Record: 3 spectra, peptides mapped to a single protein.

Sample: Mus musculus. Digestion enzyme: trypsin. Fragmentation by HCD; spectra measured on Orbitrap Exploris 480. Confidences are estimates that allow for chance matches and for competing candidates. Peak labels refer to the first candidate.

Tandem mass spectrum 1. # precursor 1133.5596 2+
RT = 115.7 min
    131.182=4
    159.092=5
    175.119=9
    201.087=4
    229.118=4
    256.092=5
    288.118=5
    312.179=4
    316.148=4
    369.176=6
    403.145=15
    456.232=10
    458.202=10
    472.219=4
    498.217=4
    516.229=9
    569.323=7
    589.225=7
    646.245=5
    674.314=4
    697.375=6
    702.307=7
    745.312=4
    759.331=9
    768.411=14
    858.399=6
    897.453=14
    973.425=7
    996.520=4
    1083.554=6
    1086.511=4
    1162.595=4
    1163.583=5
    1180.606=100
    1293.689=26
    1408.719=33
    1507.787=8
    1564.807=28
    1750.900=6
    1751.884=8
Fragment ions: 175.119 [y1 +R], 312.179 [y2 +H], 456.232 [y4 +GS], 697.375 [y6 +QL], 768.411 [y7 +A], 897.453 [y8 +E], 996.520 [y9 +V], 1083.554 [y10 +S], 1180.606 [y11 +P], 1293.689 [y12 +L], 1408.719 [y13 +D], 1507.787 [y14 +V], 1564.807 [y15 +G], 1750.900 [y16 +W], 229.118 [b2 +ID], 316.148 [b3 +S], 516.229 [b5 +AE], 702.307 [b6 +W], 759.331 [b7 +G], 858.399 [b8 +V], 973.425 [b9 +D], 1086.511 [b10 +L], 1162.595 [y11-H2O], 1163.583 [y11-NH3], 369.176 [b4-H2O], 498.217 [b5-H2O], 674.314 [a6], 201.087 [AE internal], 288.118 [SAE internal], 403.145 [DSAE internal], 458.202 [WGVD internal], 472.219 [EWGV internal], 159.092 [W immonium]
Proposed sequence: IDSAEWGVDLPSVEAQLGSHR, probability 0.99

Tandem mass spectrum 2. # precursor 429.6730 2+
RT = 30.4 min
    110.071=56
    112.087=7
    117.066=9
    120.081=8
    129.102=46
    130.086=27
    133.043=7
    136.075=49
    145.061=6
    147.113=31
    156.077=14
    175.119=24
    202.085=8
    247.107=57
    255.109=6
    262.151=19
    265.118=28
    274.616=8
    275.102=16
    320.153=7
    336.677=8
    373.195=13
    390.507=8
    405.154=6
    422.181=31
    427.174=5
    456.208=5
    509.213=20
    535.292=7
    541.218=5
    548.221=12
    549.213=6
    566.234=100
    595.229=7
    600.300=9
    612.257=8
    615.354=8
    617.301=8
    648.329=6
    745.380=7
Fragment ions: 175.119 [y1 +R], 262.151 [y2 +S], 422.181 [y3 +C(cam)], 509.213 [y4 +S], 255.109 [y4²⁺], 566.234 [y5 +G], 405.154 [y3-NH3], 548.221 [y5-H2O], 549.213 [y5-NH3], 274.616 [y5-H2O²⁺], 275.102 [b2-H2O], 265.118 [a2], 117.066 [GS-CO internal], 145.061 [GS internal], 112.087 [R-NH3 immonium], 133.043 [C(cam) immonium], 136.075 [Y immonium]
Proposed sequence: EYGSC(cam)SR, probability 0.99

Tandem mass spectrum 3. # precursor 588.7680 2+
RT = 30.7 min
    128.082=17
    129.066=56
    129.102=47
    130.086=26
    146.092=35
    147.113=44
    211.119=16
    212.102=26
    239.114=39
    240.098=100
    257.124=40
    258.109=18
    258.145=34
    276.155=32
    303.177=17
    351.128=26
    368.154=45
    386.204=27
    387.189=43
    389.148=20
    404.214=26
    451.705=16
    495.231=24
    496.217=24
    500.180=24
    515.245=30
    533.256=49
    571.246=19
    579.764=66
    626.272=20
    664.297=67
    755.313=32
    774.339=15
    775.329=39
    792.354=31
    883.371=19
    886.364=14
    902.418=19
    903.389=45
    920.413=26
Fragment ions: 147.113 [y1 +K], 276.155 [y2 +E], 404.214 [y3 +Q], 533.256 [y4 +E], 664.297 [y5 +M], 792.354 [y6 +Q], 920.413 [y7 +Q], 257.124 [b2 +QQ], 129.102 [y1-H2O], 130.086 [y1-NH3], 258.145 [y2-H2O], 386.204 [y3-H2O], 387.189 [y3-NH3], 515.245 [y4-H2O], 774.339 [y6-H2O], 775.329 [y6-NH3], 903.389 [y7-NH3], 451.705 [y7-H2O²⁺], 239.114 [b2-H2O], 240.098 [b2-NH3], 368.154 [b3-NH3], 495.231 [b4-H2O], 496.217 [b4-NH3], 626.272 [b5-H2O], 755.313 [b6-H2O], 883.371 [b7-H2O], 579.764 [parent-H2O²⁺], 258.109 [EQ internal], 389.148 [QME internal]
Proposed sequence: QQQQMEQEK, probability 0.99

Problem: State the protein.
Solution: Plectin (Plec, Q9QXS1).